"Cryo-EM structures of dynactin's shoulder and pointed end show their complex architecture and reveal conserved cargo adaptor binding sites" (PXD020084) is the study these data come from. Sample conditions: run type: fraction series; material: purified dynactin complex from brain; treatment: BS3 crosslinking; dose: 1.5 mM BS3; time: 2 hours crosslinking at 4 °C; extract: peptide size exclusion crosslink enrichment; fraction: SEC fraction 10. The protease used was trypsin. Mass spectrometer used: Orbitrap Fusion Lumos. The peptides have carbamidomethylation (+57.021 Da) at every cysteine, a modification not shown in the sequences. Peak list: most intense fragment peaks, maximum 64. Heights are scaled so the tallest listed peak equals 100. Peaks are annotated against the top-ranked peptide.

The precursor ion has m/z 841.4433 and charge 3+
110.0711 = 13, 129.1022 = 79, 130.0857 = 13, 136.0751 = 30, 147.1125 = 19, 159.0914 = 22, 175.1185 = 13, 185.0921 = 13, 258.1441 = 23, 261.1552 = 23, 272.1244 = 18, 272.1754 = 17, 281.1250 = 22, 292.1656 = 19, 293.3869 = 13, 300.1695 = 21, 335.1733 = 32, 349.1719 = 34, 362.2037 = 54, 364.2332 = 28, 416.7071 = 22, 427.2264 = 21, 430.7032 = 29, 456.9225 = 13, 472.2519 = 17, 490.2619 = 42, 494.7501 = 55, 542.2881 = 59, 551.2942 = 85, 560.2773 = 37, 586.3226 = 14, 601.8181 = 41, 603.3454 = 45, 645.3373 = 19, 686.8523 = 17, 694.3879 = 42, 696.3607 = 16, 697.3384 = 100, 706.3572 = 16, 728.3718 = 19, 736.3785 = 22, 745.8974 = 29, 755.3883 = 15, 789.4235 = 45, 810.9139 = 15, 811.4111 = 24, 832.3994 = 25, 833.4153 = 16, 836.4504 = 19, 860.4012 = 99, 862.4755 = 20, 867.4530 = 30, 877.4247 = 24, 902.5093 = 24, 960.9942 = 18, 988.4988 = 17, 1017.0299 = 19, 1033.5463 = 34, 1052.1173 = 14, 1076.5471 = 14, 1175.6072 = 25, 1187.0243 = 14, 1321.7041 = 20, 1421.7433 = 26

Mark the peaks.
[(147.1125, "y1 +K"), (261.1552, "y2 +N"), (362.2037, "y3 +T"), (490.2619, "y4 +Q"), (603.3454, "y5 +L"), (789.4235, "y6 +W"), (902.5093, "y7 +L"), (1033.5463, "y8 +M"), (1421.7433, "y12"), (560.2773, "b6"), (697.3384, "b7 +H"), (349.1719, "b7++"), (860.4012, "b8 +Y"), (430.7032, "b8++"), (988.4988, "b9 +K"), (494.7501, "b9++"), (551.2942, "b10++ +L"), (601.8181, "b11++ +T"), (645.3373, "b12++ +S"), (810.9139, "b15++ +TVM"), (867.4530, "b16++ +L"), (1017.0299, "b18++ +WL"), (129.1022, "y1-H2O"), (130.0857, "y1-NH3"), (472.2519, "y4-H2O"), (586.3226, "y5-NH3"), (542.2881, "b10-H2O++"), (686.8523, "b13-H2O++"), (736.3785, "b14-H2O++"), (832.3994, "a8"), (272.1754, "LW-CO internal"), (292.1656, "YK internal"), (300.1695, "LW internal"), (110.0711, "imm H"), (136.0751, "imm Y"), (159.0914, "imm W"), (811.4111, "b15++ M+1")]

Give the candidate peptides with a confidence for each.
SSGRTAHYKLTSTVMLWLQTNK (confidence 99%)

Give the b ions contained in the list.
b6, b7, b8, b9, b10, b11, b12, b15, b16 and b18.

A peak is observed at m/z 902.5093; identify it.
m/z 902.5093 corresponds to y7, i.e. the last 7 residues (LWLQTNK), charge 1+.